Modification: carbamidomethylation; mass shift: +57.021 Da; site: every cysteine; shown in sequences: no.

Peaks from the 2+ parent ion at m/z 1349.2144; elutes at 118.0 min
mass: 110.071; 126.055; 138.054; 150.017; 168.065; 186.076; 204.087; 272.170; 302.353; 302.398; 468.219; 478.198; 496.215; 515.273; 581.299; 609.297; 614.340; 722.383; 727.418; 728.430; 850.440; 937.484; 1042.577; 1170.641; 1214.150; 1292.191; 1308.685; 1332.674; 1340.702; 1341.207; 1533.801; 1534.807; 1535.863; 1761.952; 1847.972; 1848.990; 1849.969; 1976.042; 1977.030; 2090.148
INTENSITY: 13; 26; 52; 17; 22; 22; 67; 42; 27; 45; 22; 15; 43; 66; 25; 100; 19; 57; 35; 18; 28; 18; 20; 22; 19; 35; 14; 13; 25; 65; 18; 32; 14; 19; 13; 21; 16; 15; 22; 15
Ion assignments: [(609.30, "b6+"), (515.27, "y4+"), (1341.21, "prec-NH3++ M+1"), (722.38, "b7+"), (496.22, "b5+"), (272.17, "y2+"), (727.42, "y6+"), (1534.81, "y14+ M+1"), (850.44, "b8+"), (581.30, "a6+"), (1340.70, "prec-NH3++"), (1977.03, "y19+ M+1"), (468.22, "a5+"), (1848.99, "y18+ M+1"), (614.34, "y5+"), (728.43, "y6+ M+1"), (1533.80, "y14+"), (937.48, "b9+"), (1849.97, "y18+ M+2"), (478.20, "b5-H2O+"), (1976.04, "y19+"), (1847.97, "y18+"), (110.07, "imm. H")]
Top candidate: DGVSHLIQSGGLGGLQHNTVLVGWPR
Certainty: very likely
Precursor error: -0.2 ppm | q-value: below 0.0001 | Observed mass: 2696.414 Da

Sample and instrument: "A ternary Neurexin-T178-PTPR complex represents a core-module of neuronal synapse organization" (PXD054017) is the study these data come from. Organisms in this study: Mus musculus and Rattus norvegicus. Recorded for this sample: material: brain membrane fraction; treatment: none (input membranes); method: Q Exactive HF-X, HCD top25. The proteins had been digested by trypsin. Frag. method: HCD.